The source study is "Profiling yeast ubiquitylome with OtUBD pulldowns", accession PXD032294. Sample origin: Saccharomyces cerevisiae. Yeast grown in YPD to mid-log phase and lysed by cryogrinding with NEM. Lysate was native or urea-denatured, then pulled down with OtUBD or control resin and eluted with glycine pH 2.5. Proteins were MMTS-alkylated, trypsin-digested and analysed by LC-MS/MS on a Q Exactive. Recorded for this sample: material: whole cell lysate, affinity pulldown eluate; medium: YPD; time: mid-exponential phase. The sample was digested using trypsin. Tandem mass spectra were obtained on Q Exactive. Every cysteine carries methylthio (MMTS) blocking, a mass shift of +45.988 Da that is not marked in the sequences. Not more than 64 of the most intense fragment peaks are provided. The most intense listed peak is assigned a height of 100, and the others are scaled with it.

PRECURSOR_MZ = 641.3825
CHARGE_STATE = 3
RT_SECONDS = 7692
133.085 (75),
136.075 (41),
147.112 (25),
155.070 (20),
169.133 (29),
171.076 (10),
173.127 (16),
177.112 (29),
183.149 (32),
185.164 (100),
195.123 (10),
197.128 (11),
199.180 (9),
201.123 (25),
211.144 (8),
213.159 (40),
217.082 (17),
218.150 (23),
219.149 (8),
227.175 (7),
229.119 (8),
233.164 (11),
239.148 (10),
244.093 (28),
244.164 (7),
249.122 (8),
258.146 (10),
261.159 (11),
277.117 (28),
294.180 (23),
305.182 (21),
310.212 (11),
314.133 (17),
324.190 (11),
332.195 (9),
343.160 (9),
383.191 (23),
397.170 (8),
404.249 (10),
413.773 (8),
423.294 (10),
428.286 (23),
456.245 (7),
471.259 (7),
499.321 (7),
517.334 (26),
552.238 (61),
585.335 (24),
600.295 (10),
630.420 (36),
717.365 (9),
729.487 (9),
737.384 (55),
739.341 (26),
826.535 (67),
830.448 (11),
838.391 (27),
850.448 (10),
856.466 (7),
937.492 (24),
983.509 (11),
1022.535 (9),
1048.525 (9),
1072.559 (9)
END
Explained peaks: 147.112 -> y1 +K, 305.182 -> y3 +GT, 404.249 -> y4 +V, 517.334 -> y5 +L, 630.420 -> y6 +I, 729.487 -> y7 +V, 826.535 -> y8 +P, 413.773 -> y8++, 213.159 -> b2 +LV, 456.245 -> b4 +DQ, 983.509 -> b9, 499.321 -> y5-H2O, 185.164 -> a2, 258.146 -> internal VGT, 310.212 -> internal LPV, 343.160 -> internal VDQ, 423.294 -> internal LPVI, 471.259 -> internal KDNL
Top hit: LVDQLGKDNLPVILVGTK
How sure: 99%
Monoisotopic mass: 1921.1248 Da; Share of listed intensity explained: 32%; Cleavages seen: 10 of 17; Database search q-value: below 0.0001; Protein match: GTP-binding protein RHB1 (RHB1, P25378); Position in protein: 113-130; Order taken from the database: L1-V2, D3-Q4, L5-N9, G16-T17